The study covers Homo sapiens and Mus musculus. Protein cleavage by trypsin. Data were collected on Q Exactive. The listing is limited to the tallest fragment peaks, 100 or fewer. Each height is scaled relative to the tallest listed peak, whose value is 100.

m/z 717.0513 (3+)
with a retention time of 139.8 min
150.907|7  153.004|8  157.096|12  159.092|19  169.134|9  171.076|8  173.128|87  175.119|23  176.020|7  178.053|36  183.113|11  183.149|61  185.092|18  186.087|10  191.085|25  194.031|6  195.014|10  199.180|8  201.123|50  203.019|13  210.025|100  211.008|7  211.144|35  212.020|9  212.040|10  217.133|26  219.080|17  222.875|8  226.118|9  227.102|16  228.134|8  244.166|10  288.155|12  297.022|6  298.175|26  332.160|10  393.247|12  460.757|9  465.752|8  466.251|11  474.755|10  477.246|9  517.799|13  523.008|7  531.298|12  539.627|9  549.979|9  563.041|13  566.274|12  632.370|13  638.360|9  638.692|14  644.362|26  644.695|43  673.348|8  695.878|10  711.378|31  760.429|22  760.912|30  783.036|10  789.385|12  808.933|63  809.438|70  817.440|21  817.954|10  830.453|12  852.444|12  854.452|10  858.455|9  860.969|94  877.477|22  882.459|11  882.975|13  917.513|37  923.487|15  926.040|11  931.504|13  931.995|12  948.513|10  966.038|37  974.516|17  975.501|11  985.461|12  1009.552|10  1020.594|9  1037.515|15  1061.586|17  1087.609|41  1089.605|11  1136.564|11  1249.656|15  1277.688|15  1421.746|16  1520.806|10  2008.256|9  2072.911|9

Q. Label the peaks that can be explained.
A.
566.274	y(4)
1037.515	y(8)
1136.564	y(9) +V
1249.656	y(10) +L
1421.746	y(12) +TA
711.378	y(12)++
1520.806	y(13) +V
760.912	y(13)++
860.969	y(15)++ +SI
917.513	y(16)++ +L
966.038	y(17)++ +P
644.362	y(17)+++
1009.552	y(18)++ +S
219.080	b(2) +MS
808.933	y(14)-NH3++
852.444	y(15)-NH3++
191.085	a(2)
298.175	int SPL
644.695	y(17)+++ iso1
809.438	y(14)-NH3++ iso1

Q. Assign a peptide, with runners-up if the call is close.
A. MSPLSIVTALVDKIDMC(cam)KK, probability 0.99